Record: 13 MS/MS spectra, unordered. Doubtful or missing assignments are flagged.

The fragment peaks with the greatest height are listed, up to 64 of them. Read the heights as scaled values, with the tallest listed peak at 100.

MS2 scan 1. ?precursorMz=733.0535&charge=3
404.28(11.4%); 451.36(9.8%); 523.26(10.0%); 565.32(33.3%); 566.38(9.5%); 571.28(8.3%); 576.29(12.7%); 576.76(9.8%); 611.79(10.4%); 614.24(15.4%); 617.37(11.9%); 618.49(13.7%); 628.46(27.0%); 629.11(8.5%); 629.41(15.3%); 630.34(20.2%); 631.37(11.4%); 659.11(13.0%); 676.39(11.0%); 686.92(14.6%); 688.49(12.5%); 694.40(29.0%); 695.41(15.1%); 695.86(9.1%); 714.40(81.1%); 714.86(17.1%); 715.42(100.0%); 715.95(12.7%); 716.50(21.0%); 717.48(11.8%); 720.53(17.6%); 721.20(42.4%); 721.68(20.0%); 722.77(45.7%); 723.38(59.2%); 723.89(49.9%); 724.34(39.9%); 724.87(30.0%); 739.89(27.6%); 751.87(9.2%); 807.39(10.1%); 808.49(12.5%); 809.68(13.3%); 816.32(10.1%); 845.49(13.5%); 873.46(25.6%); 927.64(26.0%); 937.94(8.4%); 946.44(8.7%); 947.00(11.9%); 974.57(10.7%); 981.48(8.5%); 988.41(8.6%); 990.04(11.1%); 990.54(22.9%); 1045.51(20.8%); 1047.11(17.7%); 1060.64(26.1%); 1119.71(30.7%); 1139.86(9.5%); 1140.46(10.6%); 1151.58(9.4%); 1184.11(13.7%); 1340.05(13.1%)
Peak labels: {"404.28": "b1", "451.36": "y1", "523.26": "b7^2", "565.32": "y2", "566.38": "y2 iso1", "576.29": "y7^2", "611.79": "y8^2", "676.39": "y9^2 or y3-18", "694.40": "y3", "751.87": "b11^2", "807.39": "y4", "816.32": "b12^2", "845.49": "b5", "873.46": "b13^2", "974.57": "b6", "1045.51": "b7", "1151.58": "y7"}
Rank 1: [iTRAQ8plex]-VQALEEAN[Deamidated]NDLENK[iTRAQ8plex] via the M+1 peak [good]
Formula: C79[13C]14H154N24[15N]2O34
Intensity explained: 19%
Protein: Keratin, type I cytoskeletal 9 (KRT9, P35527)
Location: 171-184
Protein's organism: Homo sapiens
Measured neutral mass: 2196.139 Da (M+1 peak)
Order not fixed by the main ion series: Q2-E5, N8-D10

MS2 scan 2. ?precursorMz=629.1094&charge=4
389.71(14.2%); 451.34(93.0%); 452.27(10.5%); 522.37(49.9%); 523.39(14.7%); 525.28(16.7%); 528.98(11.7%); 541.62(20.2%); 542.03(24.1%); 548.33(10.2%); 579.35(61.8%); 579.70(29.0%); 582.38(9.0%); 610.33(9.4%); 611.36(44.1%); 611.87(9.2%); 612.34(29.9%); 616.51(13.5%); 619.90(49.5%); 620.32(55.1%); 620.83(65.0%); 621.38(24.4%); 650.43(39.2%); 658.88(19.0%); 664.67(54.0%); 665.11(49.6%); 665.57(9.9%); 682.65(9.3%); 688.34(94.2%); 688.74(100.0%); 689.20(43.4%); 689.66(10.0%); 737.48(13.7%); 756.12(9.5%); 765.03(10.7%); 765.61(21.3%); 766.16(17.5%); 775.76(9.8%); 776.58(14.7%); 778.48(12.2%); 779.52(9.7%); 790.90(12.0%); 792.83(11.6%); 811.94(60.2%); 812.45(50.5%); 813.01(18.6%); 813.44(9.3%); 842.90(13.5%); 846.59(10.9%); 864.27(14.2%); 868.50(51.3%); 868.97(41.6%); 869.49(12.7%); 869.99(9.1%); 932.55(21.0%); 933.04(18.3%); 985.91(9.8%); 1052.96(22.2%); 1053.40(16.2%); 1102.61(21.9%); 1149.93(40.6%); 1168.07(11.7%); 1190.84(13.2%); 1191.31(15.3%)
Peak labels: {"451.34": "y1", "452.27": "y1 iso1", "522.37": "y2", "523.39": "y2 iso1", "650.43": "y3", "775.76": "y11^2", "776.58": "b8^2", "778.48": "y4", "811.94": "b9^2", "868.50": "b10^2", "932.55": "b11^2"}
Rank 1: [iTRAQ8plex]-NK[iTRAQ8plex]LN[Deamidated]DLEDALQQAK[iTRAQ8plex] [tentative] or [iTRAQ8plex]-N[Deamidated]K[iTRAQ8plex]LNDLEDALQQAK[iTRAQ8plex] [tentative]
Protein: Keratin, type II cytoskeletal 1 (KRT1, P04264)
Location: 442-455
Protein's organism: Homo sapiens
Measured neutral mass: 2512.408 Da

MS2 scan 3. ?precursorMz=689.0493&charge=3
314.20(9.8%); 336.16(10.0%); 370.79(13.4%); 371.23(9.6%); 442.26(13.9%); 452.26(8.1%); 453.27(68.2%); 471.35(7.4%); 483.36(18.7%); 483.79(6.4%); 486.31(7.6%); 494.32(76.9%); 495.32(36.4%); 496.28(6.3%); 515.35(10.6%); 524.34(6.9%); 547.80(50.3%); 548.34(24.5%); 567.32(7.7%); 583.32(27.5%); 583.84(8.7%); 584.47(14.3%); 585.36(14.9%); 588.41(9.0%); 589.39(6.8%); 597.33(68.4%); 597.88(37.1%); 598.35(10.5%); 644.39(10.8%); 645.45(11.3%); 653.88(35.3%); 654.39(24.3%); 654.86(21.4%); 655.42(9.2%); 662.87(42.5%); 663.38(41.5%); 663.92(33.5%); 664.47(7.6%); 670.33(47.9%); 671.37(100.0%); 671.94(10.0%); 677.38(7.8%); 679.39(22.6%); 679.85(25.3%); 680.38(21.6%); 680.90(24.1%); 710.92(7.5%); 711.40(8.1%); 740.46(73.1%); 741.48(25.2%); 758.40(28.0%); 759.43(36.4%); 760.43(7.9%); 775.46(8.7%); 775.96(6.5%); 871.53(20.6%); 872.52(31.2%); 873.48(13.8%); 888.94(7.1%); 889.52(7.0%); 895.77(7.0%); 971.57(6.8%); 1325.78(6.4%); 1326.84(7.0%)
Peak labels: {"314.20": "b3^2", "370.79": "b4^2", "442.26": "b1", "483.36": "b6^2", "486.31": "y8^2", "515.35": "y4", "547.80": "b7^2", "588.41": "b8-18^2", "597.33": "b8^2", "644.39": "y5", "653.88": "b9^2", "663.38": "y11^2", "710.92": "y12-18^2", "740.46": "b4", "741.48": "b4 iso1", "759.43": "y6", "760.43": "y6 iso1", "775.96": "b11^2", "872.52": "y7", "873.48": "y7 iso1", "889.52": "b13^2", "971.57": "y8", "1325.78": "y11"}
Rank 1: [iTRAQ8plex]-HQGLPQEVLN[Deamidated]ENLLR [fair] or [iTRAQ8plex]-HQGLPQEVLNEN[Deamidated]LLR [speculative]
Protein: Alpha-S1-casein (CSN1S1, P02662)
Location: 23-37
Protein's organism: Bos taurus
Measured neutral mass: 2064.126 Da

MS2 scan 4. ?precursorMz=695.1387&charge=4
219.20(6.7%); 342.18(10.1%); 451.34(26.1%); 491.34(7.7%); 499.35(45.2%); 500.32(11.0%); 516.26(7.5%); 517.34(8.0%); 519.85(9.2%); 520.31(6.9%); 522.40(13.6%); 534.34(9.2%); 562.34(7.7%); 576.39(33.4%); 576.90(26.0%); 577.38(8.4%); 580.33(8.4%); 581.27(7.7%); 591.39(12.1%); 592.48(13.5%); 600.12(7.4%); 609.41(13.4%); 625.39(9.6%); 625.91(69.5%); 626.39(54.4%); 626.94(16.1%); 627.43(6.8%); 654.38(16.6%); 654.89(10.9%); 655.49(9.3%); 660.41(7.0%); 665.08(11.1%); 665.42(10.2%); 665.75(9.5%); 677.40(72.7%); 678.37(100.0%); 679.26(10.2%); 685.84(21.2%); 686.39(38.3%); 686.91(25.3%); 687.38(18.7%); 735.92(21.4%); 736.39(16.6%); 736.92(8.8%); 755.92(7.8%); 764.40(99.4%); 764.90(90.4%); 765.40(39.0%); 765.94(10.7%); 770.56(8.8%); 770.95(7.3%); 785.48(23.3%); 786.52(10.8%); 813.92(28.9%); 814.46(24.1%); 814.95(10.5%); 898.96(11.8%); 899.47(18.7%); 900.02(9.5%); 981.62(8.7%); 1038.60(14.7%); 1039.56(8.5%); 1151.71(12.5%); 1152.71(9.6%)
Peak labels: {"451.34": "y1", "491.34": "b6^2", "522.40": "y2", "576.39": "b8^2", "591.39": "y3-18", "609.41": "y3", "625.91": "b9^2", "654.38": "b10^2", "735.92": "y11^2", "764.40": "y12^2", "785.48": "b4", "786.52": "b4 iso1", "813.92": "y13^2", "899.47": "y15^2", "981.62": "b6", "1038.60": "b7", "1039.56": "b7 iso1", "1151.71": "b8", "1152.71": "b8 iso1"}
Rank 1: [iTRAQ8plex]-IFGYPVGIVGNN[Deamidated]GVLFSESAK[iTRAQ8plex] [fair] or [iTRAQ8plex]-IFGYPVGIVGN[Deamidated]NGVLFSESAK[iTRAQ8plex] [speculative]
Protein: Methylcrotonoyl-CoA carboxylase beta chain, mitochondrial (MCCC2, Q9HCC0)
Location: 362-382
Protein's organism: Homo sapiens
Measured neutral mass: 2776.526 Da

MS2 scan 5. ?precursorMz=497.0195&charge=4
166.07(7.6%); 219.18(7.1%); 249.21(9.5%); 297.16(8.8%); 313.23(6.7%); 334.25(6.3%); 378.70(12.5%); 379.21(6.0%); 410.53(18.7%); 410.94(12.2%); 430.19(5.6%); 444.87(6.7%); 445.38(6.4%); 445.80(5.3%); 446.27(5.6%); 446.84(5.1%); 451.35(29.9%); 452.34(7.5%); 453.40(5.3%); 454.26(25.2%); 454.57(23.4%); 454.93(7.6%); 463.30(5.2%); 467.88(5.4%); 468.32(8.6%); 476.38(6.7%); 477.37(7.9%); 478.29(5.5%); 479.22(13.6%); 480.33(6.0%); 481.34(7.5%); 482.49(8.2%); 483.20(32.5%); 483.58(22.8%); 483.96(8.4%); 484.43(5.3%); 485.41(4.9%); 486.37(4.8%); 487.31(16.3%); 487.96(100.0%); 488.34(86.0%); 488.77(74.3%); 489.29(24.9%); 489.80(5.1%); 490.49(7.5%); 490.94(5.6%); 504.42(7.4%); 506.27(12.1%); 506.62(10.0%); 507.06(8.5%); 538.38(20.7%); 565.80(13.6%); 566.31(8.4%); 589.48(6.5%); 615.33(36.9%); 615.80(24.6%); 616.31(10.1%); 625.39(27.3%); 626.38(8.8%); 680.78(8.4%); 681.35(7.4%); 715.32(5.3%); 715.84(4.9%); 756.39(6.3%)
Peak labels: {"378.70": "y4^2", "451.35": "y1", "452.34": "y1 iso1", "476.38": "a2", "487.31": "b2-17", "504.42": "b2", "538.38": "y2", "565.80": "b8^2", "615.33": "b9^2", "625.39": "y3", "626.38": "y3 iso1", "680.78": "b10^2", "756.39": "y4"}
Rank 1: K[iTRAQ8plex]AYGGAYDVMSSK[iTRAQ8plex] [tentative] or [iTRAQ8plex]-KAYGGAYDVMSSK[iTRAQ8plex] [speculative]
Protein: Propionyl-CoA carboxylase beta chain, mitochondrial (PCCB, P05166)
Location: 433-445
Protein's organism: Homo sapiens
Measured neutral mass: 1984.049 Da

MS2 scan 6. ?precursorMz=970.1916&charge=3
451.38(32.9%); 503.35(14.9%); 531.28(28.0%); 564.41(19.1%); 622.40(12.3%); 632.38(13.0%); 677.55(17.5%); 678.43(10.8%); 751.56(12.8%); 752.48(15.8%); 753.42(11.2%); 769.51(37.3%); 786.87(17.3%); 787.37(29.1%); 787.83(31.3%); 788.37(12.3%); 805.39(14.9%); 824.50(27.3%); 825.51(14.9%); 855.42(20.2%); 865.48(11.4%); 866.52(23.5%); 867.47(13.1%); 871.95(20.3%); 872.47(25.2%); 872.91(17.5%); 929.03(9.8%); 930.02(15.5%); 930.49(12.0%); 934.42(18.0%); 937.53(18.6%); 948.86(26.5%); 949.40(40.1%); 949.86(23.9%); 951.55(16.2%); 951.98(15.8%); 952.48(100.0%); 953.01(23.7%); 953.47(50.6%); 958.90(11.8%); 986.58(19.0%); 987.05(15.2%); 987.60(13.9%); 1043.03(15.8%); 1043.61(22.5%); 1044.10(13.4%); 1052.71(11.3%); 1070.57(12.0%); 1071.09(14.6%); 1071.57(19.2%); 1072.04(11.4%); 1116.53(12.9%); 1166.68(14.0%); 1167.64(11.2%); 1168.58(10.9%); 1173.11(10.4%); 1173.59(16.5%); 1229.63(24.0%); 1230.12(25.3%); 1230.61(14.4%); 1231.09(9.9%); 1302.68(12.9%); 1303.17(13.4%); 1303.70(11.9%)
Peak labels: {"451.38": "y1", "503.35": "a2", "531.28": "b2", "564.41": "y2", "632.38": "b3", "677.55": "y3", "769.51": "b4", "805.39": "y11^2 or b12-18^2", "824.50": "y4", "825.51": "y4 iso1", "866.52": "b5", "867.47": "b5 iso1", "871.95": "b13^2", "929.03": "b14^2", "937.53": "y5", "986.58": "b15^2", "1043.03": "b16^2", "1052.71": "y6", "1070.57": "y16^2", "1116.53": "b17^2", "1166.68": "y7", "1167.64": "y7 iso1", "1173.11": "b18^2", "1230.12": "b19^2"}
Rank 1: [iTRAQ8plex]-IITHPNFN[Deamidated]GNTLDNDIM[Oxidation]LIK[iTRAQ8plex] [fair] or [iTRAQ8plex]-IITHPNFNGN[Deamidated]TLDNDIM[Oxidation]LIK[iTRAQ8plex] [speculative] or [iTRAQ8plex]-IITHPN[Deamidated]FNGNTLDNDIM[Oxidation]LIK[iTRAQ8plex] [speculative]
Protein: Trypsin (P00761)
Location: 78-97
Protein's organism: Sus scrofa
Measured neutral mass: 2907.553 Da

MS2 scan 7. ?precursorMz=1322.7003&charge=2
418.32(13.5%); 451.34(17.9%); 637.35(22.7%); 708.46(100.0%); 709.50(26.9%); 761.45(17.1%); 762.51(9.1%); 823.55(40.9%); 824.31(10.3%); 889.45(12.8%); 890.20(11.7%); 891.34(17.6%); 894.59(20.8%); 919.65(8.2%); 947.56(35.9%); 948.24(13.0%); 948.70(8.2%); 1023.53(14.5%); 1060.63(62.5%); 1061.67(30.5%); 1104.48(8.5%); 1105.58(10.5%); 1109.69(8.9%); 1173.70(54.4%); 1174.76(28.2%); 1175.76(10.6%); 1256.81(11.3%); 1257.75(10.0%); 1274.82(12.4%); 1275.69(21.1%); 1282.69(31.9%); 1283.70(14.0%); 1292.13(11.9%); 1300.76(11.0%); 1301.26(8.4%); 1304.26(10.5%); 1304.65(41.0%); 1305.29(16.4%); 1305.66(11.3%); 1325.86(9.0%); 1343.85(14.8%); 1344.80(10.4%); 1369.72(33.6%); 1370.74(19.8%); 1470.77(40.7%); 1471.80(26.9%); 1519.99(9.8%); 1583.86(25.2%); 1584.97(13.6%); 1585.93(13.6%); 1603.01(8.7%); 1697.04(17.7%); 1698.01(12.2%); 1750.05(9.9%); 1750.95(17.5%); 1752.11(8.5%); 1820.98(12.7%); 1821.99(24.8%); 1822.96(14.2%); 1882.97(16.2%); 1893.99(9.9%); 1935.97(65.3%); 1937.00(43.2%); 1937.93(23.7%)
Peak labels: {"418.32": "b1", "451.34": "y1", "637.35": "y2", "708.46": "y3", "709.50": "y3 iso1", "761.45": "b4", "762.51": "b4 iso1", "823.55": "y4", "894.59": "y5", "919.65": "a5", "947.56": "b5", "1023.53": "y6", "1060.63": "b6", "1061.67": "b6 iso1", "1173.70": "b7", "1174.76": "b7 iso1", "1256.81": "b8-18", "1274.82": "b8", "1282.69": "y9", "1283.70": "y9 iso1", "1343.85": "b9-18", "1369.72": "y10", "1370.74": "y10 iso1", "1470.77": "y11", "1471.80": "y11 iso1", "1519.99": "b11", "1583.86": "y12", "1584.97": "y12 iso1", "1697.04": "y13", "1698.01": "y13 iso1", "1750.05": "b13", "1820.98": "b14", "1882.97": "y14", "1935.97": "b15", "1937.00": "b15 iso1"}
Rank 1: [iTRAQ8plex]-INTQWLLTSGTTEAN[Deamidated]AWK[iTRAQ8plex] via the M+1 peak [good]
Formula: C105[13C]14H187N29[15N]2O36
Intensity explained: 70%
Protein: Streptavidin (P22629)
Location: 128-145
Protein's organism: Streptomyces avidinii
Measured neutral mass: 2643.386 Da (M+1 peak)
Order not fixed by the main ion series: N2-Q4, G10-T11

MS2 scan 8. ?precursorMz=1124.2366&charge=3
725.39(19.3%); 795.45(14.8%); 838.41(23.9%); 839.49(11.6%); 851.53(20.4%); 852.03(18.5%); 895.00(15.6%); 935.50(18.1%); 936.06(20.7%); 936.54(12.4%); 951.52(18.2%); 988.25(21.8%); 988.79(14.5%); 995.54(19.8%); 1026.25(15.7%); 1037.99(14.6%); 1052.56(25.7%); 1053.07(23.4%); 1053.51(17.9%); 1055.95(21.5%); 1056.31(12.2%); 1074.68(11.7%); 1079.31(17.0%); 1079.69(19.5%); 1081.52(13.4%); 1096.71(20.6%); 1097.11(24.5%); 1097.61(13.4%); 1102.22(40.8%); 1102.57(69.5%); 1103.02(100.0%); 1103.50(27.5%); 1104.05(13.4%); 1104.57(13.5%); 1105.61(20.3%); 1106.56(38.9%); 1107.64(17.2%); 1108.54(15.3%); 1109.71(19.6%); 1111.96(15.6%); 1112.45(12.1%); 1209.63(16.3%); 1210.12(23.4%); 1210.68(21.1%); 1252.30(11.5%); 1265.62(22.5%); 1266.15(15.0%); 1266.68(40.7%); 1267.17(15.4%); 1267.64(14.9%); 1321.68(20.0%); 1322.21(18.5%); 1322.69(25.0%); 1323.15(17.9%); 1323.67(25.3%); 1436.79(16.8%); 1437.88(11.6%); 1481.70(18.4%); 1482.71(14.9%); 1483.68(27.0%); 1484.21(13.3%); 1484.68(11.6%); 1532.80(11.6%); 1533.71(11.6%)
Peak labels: {"725.39": "y6", "795.45": "b4", "838.41": "y7", "839.49": "y7 iso1", "851.53": "b12^2", "895.00": "b13^2", "951.52": "y8", "995.54": "b6", "1052.56": "b16^2", "1103.02": "b17^2", "1209.63": "b19^2", "1252.30": "y22^2", "1265.62": "y11", "1266.15": "b20^2", "1322.69": "b21^2", "1323.67": "b9", "1436.79": "b10", "1437.88": "b10 iso1", "1481.70": "y13", "1482.71": "y13 iso1"}
Rank 1: [iTRAQ8plex]-VLYDAEISQIHQSVTDTNVILSM[Oxidation]DNSR via the M+2 peak [good]
Formula: C136[13C]7H234N39[15N]O51S
Intensity explained: 34%
Protein: Keratin, type II cytoskeletal 2 epidermal (KRT2, P35908)
Location: 315-341
Protein's organism: Homo sapiens
Measured neutral mass: 3369.688 Da (M+2 peak)
Order not fixed by the main ion series: V1-D4, I7-Q9, H11-Q12, T15-D16, N18-V19, S22-R27

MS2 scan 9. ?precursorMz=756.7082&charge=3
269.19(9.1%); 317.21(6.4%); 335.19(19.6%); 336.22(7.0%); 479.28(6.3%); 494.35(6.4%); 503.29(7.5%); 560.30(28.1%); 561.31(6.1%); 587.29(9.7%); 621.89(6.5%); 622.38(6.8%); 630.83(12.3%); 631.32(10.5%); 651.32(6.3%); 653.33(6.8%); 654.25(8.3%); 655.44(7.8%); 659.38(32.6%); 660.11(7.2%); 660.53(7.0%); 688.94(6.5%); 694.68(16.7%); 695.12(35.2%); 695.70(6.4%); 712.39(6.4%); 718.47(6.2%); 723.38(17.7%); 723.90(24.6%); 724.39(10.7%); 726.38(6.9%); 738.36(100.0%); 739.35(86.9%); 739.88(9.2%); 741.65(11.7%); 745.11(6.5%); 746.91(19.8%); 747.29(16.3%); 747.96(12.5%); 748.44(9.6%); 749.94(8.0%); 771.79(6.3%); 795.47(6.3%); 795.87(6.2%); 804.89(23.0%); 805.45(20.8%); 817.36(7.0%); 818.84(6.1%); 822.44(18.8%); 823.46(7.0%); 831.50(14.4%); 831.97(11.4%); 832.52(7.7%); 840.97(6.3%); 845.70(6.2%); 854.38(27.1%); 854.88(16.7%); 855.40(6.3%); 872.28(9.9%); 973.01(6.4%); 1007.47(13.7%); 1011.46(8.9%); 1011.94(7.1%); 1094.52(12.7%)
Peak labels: {"494.35": "b7^2", "503.29": "y5", "560.30": "y6", "561.31": "y6 iso1", "587.29": "b8^2", "621.89": "b9-18^2", "630.83": "b9^2", "659.38": "y7", "723.38": "b11^2", "795.87": "b12-18^2", "804.89": "b12^2", "822.44": "y8", "823.46": "y8 iso1", "854.38": "b13^2", "1007.47": "y10", "1011.46": "b17^2", "1094.52": "y11"}
Rank 1: [iTRAQ8plex]-NAHSATTWSGQYVGGAEAR via the M+1 peak [firm]
Formula: C90[13C]7H147N30[15N]O32
Intensity explained: 27%
Protein: Streptavidin (P22629)
Location: 109-127
Protein's organism: Streptomyces avidinii
Measured neutral mass: 2267.103 Da (M+1 peak)
Order not fixed by the main ion series: N1-T7, G10-Q11, G15-E17, A18-R19

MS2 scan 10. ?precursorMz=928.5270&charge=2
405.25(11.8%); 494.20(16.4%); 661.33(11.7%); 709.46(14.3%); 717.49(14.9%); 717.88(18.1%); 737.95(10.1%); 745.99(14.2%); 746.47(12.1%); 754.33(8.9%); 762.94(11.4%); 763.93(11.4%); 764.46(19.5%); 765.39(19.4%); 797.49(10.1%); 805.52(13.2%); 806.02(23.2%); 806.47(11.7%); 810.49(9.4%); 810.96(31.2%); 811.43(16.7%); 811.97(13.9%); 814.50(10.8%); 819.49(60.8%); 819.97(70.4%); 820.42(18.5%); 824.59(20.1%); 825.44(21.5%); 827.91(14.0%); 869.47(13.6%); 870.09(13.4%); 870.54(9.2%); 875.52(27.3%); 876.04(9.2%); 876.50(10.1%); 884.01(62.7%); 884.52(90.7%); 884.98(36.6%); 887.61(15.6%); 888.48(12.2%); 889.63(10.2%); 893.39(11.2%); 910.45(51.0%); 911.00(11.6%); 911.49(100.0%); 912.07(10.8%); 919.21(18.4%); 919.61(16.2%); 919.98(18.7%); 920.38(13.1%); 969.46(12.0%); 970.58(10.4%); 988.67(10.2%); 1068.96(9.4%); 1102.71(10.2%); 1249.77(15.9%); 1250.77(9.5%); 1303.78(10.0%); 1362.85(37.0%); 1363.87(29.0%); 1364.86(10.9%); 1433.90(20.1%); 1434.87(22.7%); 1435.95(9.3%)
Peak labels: {"405.25": "y4-18", "494.20": "y5", "754.33": "y7", "819.97": "b12^2", "869.47": "b5-18", "884.01": "b13^2", "887.61": "b5", "919.61": "p-18^2", "969.46": "y9", "988.67": "b6", "1102.71": "b7", "1249.77": "b8", "1250.77": "b8 iso1", "1362.85": "b9", "1363.87": "b9 iso1", "1433.90": "b10"}
Rank 1: LK[iTRAQ8plex]EIVTNFLAGFEA [firm]
Formula: C80[13C]7H138N19[15N]O24
Intensity explained: 27%
Protein: ATP synthase F(1) complex subunit alpha, mitochondrial (ATP5F1A, P25705)
Location: 540-553
Protein's organism: Homo sapiens
Measured neutral mass: 1855.039 Da
Order not fixed by the main ion series: L1-V5, G11-F12

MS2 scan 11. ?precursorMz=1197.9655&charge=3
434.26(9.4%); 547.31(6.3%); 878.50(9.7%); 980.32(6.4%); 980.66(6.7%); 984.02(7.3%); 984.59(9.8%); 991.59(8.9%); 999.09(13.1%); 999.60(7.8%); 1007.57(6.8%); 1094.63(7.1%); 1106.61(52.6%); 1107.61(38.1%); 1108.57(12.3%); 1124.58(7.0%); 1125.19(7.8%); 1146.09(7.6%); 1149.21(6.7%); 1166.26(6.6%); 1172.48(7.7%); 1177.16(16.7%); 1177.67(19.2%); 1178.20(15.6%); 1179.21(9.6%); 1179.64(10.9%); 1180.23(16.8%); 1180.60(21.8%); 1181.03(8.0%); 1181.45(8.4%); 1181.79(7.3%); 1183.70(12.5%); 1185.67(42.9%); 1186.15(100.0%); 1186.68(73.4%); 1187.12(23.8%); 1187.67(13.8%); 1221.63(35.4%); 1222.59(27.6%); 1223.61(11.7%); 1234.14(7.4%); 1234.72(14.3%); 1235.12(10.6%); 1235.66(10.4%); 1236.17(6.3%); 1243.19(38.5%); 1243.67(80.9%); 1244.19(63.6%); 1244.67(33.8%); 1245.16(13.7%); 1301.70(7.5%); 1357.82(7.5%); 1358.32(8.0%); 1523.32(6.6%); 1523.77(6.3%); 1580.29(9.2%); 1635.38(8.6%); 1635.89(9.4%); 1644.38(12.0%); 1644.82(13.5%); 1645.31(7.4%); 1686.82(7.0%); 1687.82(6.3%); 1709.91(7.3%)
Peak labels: {"434.26": "b1", "547.31": "b2", "878.50": "b5", "991.59": "b6", "1007.57": "y14^2", "1106.61": "b7", "1107.61": "b7 iso1", "1185.67": "y17^2", "1221.63": "b8", "1222.59": "b8 iso1", "1234.14": "y18-18^2", "1243.19": "y18^2"}
Rank 1: [iTRAQ8plex]-ELTTEIDN[Deamidated]NIEQISSYK[iTRAQ8plex]SEITELRR via the M+1 peak [tentative] or [iTRAQ8plex]-ELTTEIDN[Deamidated]N[Deamidated]IEQISSYK[iTRAQ8plex]SEITELRR [speculative] or [iTRAQ8plex]-ELTTEIDN[Deamidated]NIEQ[Deamidated]ISSYK[iTRAQ8plex]SEITELRR [speculative]
Protein: Keratin, type I cytoskeletal 10 (KRT10, P13645)
Location: 346-370
Protein's organism: Homo sapiens
Measured neutral mass: 3590.875 Da (M+1 peak)

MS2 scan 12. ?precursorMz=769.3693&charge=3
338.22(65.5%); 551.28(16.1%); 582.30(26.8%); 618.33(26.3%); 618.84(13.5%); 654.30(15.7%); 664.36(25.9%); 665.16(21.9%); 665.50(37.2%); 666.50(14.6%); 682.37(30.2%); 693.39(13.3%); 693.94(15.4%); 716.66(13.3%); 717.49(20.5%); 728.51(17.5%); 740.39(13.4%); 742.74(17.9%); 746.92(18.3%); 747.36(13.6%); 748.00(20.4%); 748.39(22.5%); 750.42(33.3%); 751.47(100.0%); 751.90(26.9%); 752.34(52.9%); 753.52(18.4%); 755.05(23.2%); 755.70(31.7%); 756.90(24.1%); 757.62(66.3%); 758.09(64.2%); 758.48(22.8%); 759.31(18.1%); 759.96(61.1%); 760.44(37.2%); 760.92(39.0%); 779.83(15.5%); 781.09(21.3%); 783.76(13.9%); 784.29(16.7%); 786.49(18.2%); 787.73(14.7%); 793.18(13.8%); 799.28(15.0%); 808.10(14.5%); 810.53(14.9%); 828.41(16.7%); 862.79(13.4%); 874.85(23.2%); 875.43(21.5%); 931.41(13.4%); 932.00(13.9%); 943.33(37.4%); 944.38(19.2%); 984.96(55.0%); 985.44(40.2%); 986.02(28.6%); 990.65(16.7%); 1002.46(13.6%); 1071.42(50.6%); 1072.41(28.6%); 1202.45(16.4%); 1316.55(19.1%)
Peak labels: {"338.22": "y2", "582.30": "y4", "618.33": "b8^2", "664.36": "y5-17 or y13^3", "682.37": "b9^2", "828.41": "y6", "862.79": "b12^2", "874.85": "y11^2", "931.41": "y12^2", "943.33": "y7", "944.38": "y7 iso1", "984.96": "b14^2", "990.65": "b6", "1071.42": "y8", "1072.41": "y8 iso1", "1202.45": "y9", "1316.55": "y10"}
Rank 1: LDSELK[iTRAQ8plex]NMQDM[Oxidation]VEDYR [firm]
Formula: C89[13C]7H156N25[15N]O35S2
Intensity explained: 29%
Protein: Keratin, type II cytoskeletal 1 (KRT1, P04264)
Location: 252-267
Protein's organism: Homo sapiens
Measured neutral mass: 2305.086 Da
Order not fixed by the main ion series: L1-E4, M11-V12, E13-D14, Y15-R16

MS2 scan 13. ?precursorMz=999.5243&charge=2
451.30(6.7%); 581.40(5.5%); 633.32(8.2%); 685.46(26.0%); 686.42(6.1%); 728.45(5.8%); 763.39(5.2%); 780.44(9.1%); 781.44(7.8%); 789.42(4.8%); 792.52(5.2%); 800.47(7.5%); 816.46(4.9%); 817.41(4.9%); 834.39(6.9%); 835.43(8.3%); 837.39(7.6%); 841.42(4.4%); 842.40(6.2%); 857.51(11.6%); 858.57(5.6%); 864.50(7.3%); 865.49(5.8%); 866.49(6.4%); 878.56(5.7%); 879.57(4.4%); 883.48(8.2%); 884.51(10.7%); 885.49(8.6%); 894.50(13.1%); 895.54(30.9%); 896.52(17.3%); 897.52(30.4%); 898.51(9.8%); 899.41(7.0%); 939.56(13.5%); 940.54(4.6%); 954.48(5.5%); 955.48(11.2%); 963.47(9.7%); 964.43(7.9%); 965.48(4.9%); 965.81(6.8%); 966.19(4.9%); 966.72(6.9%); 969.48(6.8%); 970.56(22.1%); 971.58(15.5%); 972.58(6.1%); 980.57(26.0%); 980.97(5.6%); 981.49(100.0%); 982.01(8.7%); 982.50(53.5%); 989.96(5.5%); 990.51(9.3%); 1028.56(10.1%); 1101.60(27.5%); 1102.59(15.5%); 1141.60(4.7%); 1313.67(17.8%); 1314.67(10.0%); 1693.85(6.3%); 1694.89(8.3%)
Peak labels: {"451.30": "y1", "581.40": "b2", "685.46": "y3", "686.42": "y3 iso1", "728.45": "b3", "800.47": "y4", "857.51": "b4", "858.57": "b4 iso1", "897.52": "y5", "898.51": "y5 iso1", "970.56": "b5", "971.58": "b5 iso1", "990.51": "p-18^2", "1028.56": "y6", "1101.60": "b6", "1102.59": "b6 iso1", "1141.60": "y7", "1313.67": "b8", "1314.67": "b8 iso1"}
Rank 1: [iTRAQ8plex]-EFFEIMPN[Deamidated]YAK[iTRAQ8plex] [firm]
Formula: C80[13C]14H140N18[15N]2O25S
Intensity explained: 33%
Protein: Propionyl-CoA carboxylase beta chain, mitochondrial (PCCB, P05166)
Location: 328-338
Protein's organism: Homo sapiens
Measured neutral mass: 1997.034 Da
Order not fixed by the main ion series: E1-F2, Y9-A10

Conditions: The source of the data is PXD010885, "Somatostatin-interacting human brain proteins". The sample originates from Homo sapiens. Affinity capture interactome study identifying human brain proteins that bind somatostatin. Biotinylated SST28, SST14 and a truncated control peptide (SST14Δ7–10) were used as baits on streptavidin beads with frontal lobe extracts from three non-dementia brains; eluates were iTRAQ 8-plex labelled and pooled for relative quantitation. The proteins had been digested by trypsin. Data were collected with CID fragmentation on Orbitrap Fusion ETD. Expect fragment mass errors of up to 0.5 m/z.